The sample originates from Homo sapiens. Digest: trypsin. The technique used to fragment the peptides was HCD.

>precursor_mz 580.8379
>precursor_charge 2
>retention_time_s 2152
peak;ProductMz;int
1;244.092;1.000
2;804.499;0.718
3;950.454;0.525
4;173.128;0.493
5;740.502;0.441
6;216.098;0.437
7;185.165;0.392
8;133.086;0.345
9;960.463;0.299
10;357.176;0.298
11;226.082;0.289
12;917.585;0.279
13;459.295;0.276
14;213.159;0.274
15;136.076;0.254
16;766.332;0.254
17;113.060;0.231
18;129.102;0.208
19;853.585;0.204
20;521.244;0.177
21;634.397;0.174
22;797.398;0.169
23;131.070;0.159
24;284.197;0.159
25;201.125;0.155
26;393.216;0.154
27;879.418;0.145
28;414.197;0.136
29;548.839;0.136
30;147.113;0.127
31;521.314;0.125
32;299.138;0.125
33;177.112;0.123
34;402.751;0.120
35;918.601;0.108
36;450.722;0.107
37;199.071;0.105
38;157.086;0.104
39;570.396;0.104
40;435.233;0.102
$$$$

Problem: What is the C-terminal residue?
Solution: K = lysine.

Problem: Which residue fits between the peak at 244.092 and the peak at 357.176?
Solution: The gap equals 113.084 and corresponds to leucine or isoleucine (L/I), which has a residue mass of 113.084.

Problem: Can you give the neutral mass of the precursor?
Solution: With 1.00728 as the proton mass, (m/z − 1.00728) × 2 = 1159.661 Da.

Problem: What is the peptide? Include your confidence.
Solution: NEIGILKM[Oxidation]VK, high

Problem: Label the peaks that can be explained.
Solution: {"y1-H2O": 129.102, "y1": 147.113, "a2": 216.098, "b2-H2O": 226.082, "b2": 244.092, "int. IGI": 284.197, "b3": 357.176, "y3": 393.216, "y7++": 402.751, "b4": 414.197, "y8++": 459.295, "y4": 521.314, "precursor-CH4SO++": 548.839, "y5-CH4SO": 570.396, "y5": 634.397, "y7-CH4SO": 740.502, "y7": 804.499, "y8-CH4SO": 853.585, "y8": 917.585}

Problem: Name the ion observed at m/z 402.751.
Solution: Assignment for m/z 402.751: y7++, i.e. the last 7 residues (GILKMVK), charge 2+.

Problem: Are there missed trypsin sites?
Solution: 1; cleavage was missed after K7.

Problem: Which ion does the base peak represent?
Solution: The peak at m/z 244.092 is assigned to b2, which represents the first 2 residues (NE), charge 1+.